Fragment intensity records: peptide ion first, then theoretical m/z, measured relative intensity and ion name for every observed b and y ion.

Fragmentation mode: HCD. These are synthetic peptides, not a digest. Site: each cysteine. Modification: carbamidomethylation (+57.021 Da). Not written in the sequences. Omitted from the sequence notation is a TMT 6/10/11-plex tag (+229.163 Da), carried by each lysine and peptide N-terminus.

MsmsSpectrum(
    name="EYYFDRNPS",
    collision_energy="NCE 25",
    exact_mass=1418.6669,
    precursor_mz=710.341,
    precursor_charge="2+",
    mz=[609.293,473.247,947.435,552.272,203.103,359.213,1061.469,657.819,685.339,522.276,898.405,317.146,832.408,588.274,1103.536,1217.579],
    RelativeIntensity=[100,69,58,52,29,27,23,16,12,11,9,7,7,4,4,3],
    annotation=["b7++","y4","b5","b6++","y2","b1","y8","b8++","b3","b2","y7","y3","b4","y5","b6","b7"]
)

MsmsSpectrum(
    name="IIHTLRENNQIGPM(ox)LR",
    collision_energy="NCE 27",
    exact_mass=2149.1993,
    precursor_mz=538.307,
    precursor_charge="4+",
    mz=[589.313,724.912,483.611,532.291,660.883,702.397,295.160,440.924,297.202,456.338,779.412,521.305,266.649,781.454,347.726,540.312,351.702,603.861,728.888,175.119,343.254,593.397,809.965],
    RelativeIntensity=[100,86,79,29,29,19,18,14,11,11,11,9,8,7,6,6,4,4,4,2,2,2,2],
    annotation=["y5","b10++","b10+++","y4","b9++","y6","y5++","b9+++","b3++","b2","y13++","b11+++","y4++","b11++","b4++","b12+++","y6++","b8++","y12++","y1","b1","b3","b12++"]
)

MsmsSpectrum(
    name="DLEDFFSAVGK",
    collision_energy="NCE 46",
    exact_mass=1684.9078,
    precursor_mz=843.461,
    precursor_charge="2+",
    mz=[702.351,345.197,433.297,587.324,849.419,458.281,532.366,376.276,996.488,690.435,603.403,1083.520,837.503,984.572,1154.557],
    RelativeIntensity=[100,92,30,25,22,20,14,12,9,8,7,7,3,3,2],
    annotation=["b4","b1","y2","b3","b5","b2","y3","y1","b6","y5","y4","b7","y6","y7","b8"]
)